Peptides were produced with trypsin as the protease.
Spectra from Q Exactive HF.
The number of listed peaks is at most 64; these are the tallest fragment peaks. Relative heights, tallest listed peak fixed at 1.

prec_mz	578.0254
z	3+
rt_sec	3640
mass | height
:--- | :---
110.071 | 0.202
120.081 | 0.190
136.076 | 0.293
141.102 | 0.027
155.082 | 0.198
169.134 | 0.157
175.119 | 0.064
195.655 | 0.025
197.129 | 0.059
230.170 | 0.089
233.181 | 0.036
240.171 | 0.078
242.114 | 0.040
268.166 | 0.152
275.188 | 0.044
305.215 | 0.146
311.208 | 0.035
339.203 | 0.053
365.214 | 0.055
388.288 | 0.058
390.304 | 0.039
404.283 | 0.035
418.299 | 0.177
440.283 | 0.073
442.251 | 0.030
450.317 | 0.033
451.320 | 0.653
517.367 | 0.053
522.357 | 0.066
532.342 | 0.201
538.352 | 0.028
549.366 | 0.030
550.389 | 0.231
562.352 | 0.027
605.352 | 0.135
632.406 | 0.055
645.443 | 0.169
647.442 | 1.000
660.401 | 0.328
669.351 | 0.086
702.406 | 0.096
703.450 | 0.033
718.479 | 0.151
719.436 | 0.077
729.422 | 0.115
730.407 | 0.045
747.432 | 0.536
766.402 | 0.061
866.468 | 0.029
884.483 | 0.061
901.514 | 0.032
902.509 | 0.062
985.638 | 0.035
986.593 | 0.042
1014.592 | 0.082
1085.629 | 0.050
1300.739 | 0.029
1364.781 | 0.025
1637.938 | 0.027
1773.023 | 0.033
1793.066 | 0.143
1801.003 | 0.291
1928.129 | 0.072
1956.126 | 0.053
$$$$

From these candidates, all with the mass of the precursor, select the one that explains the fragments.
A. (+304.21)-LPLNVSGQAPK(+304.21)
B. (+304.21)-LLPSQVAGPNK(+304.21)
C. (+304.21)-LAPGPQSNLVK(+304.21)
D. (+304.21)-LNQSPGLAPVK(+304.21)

It is D, (+304.21)-LNQSPGLAPVK(+304.21).

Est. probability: 0.99
Annotated peaks: 155.082 [internal PG], 169.134 [internal PV-CO], 197.129 [internal PV], 242.114 [internal SPG], 268.166 [internal PGL], 305.215 [intact tag], 339.203 [internal PGLA], 390.304 [a1], 418.299 [b1], 451.320 [y1], 532.342 [b2], 550.389 [y2], 632.406 [a3], 647.442 [y3], 660.401 [b3], 718.479 [y4], 719.436 [a4], 729.422 [b4-H2O], 730.407 [b4-NH3], 747.432 [b4], 884.483 [b6-NH3], 901.514 [b6], 985.638 [y7], 986.593 [a7], 1014.592 [b7], 1085.629 [b8]